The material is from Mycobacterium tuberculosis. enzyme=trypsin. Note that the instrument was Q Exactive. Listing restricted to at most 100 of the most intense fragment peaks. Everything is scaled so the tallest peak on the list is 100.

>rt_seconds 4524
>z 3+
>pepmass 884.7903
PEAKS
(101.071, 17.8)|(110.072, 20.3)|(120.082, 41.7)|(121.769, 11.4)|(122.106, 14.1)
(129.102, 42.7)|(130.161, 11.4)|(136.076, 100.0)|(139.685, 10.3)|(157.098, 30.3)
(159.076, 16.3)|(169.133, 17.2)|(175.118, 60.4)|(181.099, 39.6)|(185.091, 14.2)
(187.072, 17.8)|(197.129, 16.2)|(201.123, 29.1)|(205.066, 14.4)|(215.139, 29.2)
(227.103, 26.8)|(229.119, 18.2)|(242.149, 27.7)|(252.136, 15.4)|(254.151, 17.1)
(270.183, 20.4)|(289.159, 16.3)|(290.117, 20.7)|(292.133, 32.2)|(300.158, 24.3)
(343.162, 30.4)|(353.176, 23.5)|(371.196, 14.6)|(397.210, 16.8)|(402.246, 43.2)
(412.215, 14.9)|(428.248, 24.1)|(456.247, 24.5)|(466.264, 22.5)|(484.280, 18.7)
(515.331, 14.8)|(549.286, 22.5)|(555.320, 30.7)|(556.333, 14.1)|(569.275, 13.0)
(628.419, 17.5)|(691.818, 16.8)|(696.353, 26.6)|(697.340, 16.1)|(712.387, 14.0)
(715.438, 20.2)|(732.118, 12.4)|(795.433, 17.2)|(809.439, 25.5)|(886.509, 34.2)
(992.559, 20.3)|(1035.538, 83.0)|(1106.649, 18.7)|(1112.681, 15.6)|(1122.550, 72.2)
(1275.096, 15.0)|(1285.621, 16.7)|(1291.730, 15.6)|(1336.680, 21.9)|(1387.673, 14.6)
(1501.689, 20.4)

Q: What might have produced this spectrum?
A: GVADLVPTATLLDTYSPELFC(+57.02)TIR - near certain, 99%

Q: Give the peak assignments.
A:
| m/z | ion |
|---|---|
| 136.08 | immonium Y |
| 1035.54 | y8 |
| 1122.55 | y9 |
| 175.12 | y1 |
| 129.10 | a2 |
| 120.08 | immonium F |
| 555.32 | b6 |
| 343.16 | b4 |
| 157.10 | b2 |
| 696.35 | y5 |
| 809.44 | y6 |
| 456.25 | b5 |
| 300.16 | int ADL |
| 549.29 | y4 |
| 1501.69 | y12 |
| 484.28 | int PTATL |
| 1285.62 | y10 |
| 371.20 | int PTAT |

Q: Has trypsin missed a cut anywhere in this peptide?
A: No, none.

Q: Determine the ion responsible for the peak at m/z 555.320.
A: Identity of m/z 555.320: b6 - the first 6 residues (GVADLV), charge 1+.